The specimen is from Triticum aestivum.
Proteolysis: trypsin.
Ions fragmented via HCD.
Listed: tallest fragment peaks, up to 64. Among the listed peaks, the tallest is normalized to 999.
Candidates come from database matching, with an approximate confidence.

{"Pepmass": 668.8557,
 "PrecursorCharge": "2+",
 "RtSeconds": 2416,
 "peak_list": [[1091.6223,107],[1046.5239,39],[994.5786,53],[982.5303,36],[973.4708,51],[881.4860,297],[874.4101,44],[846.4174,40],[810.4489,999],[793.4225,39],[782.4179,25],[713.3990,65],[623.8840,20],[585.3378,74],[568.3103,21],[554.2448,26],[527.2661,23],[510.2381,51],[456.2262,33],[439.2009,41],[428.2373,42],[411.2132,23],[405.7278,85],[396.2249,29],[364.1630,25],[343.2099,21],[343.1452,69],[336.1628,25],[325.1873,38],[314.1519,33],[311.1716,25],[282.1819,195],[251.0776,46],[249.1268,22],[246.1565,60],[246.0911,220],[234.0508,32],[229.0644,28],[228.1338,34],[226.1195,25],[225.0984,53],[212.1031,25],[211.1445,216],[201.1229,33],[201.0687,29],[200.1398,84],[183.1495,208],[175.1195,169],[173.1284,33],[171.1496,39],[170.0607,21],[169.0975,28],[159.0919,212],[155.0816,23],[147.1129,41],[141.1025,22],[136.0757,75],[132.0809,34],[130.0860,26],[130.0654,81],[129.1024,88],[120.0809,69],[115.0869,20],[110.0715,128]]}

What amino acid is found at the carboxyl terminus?
Residue: arginine (R).

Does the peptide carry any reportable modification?
Nope.

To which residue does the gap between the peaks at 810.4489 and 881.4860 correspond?
The gap comes to 71.0371. The residue that fits is alanine (A), residue mass 71.0371.

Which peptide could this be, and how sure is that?
1. MNPLAPGAPALER (99%)

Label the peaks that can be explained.
175.1195 is y1, 585.3378 is y5, 713.3990 is y7, 810.4489 is y8, 405.7278 is y8²⁺, 881.4860 is y9, 994.5786 is y10, 1091.6223 is y11, 246.0911 is b2, 343.1452 is b3, 456.2262 is b4, 527.2661 is b5, 568.3103 is y5-NH3, 793.4225 is y8-NH3, 229.0644 is b2-NH3, 439.2009 is b4-NH3, 510.2381 is b5-NH3, 141.1025 is int AP-CO, 155.0816 is int PG, 169.0975 is int AP, 183.1495 is int PL-CO, 211.1445 is int PL, 212.1031 is int NP, 226.1195 is int APG, 282.1819 is int PLA, 325.1873 is int NPL, 396.2249 is int NPLA